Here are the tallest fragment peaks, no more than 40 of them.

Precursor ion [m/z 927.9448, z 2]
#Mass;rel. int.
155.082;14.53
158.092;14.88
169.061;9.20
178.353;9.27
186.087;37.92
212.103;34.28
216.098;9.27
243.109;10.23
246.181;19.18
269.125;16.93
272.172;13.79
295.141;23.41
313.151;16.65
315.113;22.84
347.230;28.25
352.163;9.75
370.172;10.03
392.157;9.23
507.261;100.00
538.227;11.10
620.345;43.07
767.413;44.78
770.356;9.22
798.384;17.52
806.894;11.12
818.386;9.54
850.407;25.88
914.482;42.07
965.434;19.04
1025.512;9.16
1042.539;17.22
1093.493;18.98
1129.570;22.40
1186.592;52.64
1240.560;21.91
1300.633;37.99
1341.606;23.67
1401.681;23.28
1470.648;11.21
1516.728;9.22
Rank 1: NAGPNTNGSQFFIC[+57.0215]TVK
Match confidence: near certain
Formula: C80H123N23O26S; Precursor mass error: +1.1 ppm; Termini: one end was not made by the enzyme; Stretches of unproven order: N1-A2, P4-N5, V16-K17
Annotated peaks:
- y4, 507.26
- y10, 1186.59
- y6, 767.41
- y5, 620.35
- y7, 914.48
- y11, 1300.63
- b2, 186.09
- int(PN), 212.10
- y3, 347.23
- int(PNT-H2O), 295.14
- y12, 1401.68
- y9, 1129.57
- y2, 246.18
- y14-NH3^2, 798.38
- y8, 1042.54
- int(GPN), 269.13
- int(PNT), 313.15
- a2, 158.09
- int(GP), 155.08
- y14^2, 806.89
- b6-NH3, 538.23
- b3, 243.11
- int(GPNT), 370.17
- int(NT), 216.10
- b2-NH3, 169.06
- y8-NH3, 1025.51

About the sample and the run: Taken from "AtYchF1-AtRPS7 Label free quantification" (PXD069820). The sample comes from Arabidopsis thaliana. Experimental condition: material: whole seedlings; time: 11 days old. Peptides were generated by digestion with trypsin. The instrument in this experiment was Orbitrap Fusion Lumos; ions were fragmented by HCD.